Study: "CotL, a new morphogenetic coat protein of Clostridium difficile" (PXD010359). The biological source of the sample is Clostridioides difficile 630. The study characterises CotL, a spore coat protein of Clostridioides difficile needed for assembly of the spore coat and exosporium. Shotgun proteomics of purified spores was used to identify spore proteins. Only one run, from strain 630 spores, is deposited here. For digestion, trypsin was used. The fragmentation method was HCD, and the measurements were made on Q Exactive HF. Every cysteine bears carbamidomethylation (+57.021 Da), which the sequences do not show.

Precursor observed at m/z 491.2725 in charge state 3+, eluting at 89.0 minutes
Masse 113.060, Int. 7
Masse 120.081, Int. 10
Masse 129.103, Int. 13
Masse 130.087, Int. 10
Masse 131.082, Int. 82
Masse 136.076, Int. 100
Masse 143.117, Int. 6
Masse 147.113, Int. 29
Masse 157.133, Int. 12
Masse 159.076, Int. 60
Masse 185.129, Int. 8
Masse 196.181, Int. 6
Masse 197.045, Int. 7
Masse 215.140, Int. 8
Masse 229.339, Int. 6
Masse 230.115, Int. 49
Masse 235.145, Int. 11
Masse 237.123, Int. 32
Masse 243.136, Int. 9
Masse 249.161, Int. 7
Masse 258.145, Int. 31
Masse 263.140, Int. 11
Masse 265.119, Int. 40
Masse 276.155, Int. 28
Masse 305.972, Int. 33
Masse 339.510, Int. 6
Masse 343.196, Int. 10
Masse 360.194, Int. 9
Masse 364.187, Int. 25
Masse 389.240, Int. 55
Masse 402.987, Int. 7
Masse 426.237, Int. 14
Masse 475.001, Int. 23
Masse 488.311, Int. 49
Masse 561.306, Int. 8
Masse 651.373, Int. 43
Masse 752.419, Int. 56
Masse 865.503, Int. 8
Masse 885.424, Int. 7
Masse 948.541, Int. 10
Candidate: SAALYTLTYVLEK
Chance of being right: 99%
Formula: C69H110N14O21
Precursor error: -0.9 ppm
Explained intensity: 83%
Bond coverage: 10 of 12
Protein: Valine--tRNA ligase (valS, Q180A1)
Position in protein: 672-684
Species: Clostridioides difficile
Measured neutral mass: 1470.796 Da
Stretches of unproven order: S1-A2, Y5-T6
Fragment matches: y1-H2O at 129.103, y1-NH3 at 130.087, a2 at 131.082, immonium Y at 136.076, y1 at 147.113, int(AL-CO) at 157.133, b2 at 159.076, int(AL) at 185.129, int(TL) at 215.140, b3 at 230.115, int(YV-CO) at 235.145, int(YT-CO) at 237.123, int(LE) at 243.136, y2-H2O at 258.145, int(YV) at 263.140, int(YT) at 265.119, y2 at 276.155, b4 at 343.196, int(TYV) at 364.187, y3 at 389.240, y4 at 488.311, y5 at 651.373, y6 at 752.419, y7 at 865.503, y8-H2O at 948.541